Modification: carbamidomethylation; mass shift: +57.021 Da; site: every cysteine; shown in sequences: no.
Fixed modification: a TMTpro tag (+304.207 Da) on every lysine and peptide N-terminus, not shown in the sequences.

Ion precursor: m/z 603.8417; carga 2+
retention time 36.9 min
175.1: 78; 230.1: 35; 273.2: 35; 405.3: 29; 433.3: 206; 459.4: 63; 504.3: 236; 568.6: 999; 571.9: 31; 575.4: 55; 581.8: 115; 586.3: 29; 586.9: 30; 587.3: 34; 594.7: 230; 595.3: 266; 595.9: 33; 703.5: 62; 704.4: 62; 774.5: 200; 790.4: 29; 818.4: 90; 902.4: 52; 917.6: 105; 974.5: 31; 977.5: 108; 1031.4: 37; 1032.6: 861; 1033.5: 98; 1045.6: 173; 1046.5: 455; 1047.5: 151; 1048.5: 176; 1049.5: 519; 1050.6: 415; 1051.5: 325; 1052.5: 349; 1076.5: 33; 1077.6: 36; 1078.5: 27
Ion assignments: 175.1 [y_1 +R], 703.5 [y_6], 774.5 [y_7 +A], 433.3 [b_1 +Q], 504.3 [b_2 +A], 704.4 [b_4 +VT], 818.4 [b_5 +N], 917.6 [b_6 +V], 1032.6 [b_7 +D], 273.2 [y_2-NH3], 587.3 [y_5-NH3], 405.3 [a_1], 575.4 [a_3], 790.4 [a_5], 594.7 [precursor-H2O²⁺], 1033.5 [b_7+i]
Proposed peptide: QAVTNVDR
Posterior probability: 99%
Next best: none in contention
Molecular formula: C44[13C]7H88N14[15N]2O17
Monoisotopic mass: 1205.6689 Da
Precursor mass error: -0.0 ppm
Share of listed intensity explained: 35%
Backbone bonds with an ion: 6 of 7
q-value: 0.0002
Protein's organism: Streptomyces formicae
Order taken from the database: V3-T4

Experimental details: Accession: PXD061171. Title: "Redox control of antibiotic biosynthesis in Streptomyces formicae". Material from Streptomyces formicae was analysed. Experimental condition: material: whole-cell biomass; medium: SFM agar; time: 5 days growth. Digestion of the proteins employed trypsin. Peptides were fragmented with CID and the spectra were recorded on Orbitrap Eclipse. Fragment tolerance: 0.5 m/z.